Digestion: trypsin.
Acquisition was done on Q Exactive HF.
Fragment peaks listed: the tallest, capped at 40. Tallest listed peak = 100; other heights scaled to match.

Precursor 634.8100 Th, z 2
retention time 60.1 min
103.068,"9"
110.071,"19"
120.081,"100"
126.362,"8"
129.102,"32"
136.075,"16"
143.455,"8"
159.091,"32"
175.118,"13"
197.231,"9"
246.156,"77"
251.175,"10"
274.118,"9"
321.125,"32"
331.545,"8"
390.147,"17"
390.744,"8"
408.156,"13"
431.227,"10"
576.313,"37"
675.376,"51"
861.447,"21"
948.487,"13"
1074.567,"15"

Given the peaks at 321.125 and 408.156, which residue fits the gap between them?
The gap amounts to 87.031; the matching residue is serine (S) at residue mass 87.032.

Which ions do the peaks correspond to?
{"120.081": "immonium F", "159.091": "immonium W", "175.118": "y(1)", "246.156": "y(2)", "274.118": "internal-SW", "321.125": "b(2)", "390.147": "b(3)-H2O", "408.156": "b(3)", "431.227": "y(7)^2", "576.313": "y(5)", "675.376": "y(6)", "861.447": "y(7)", "948.487": "y(8)"}

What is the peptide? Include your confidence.
[+42.0106]-MFSWVSKDAR
How sure: almost certain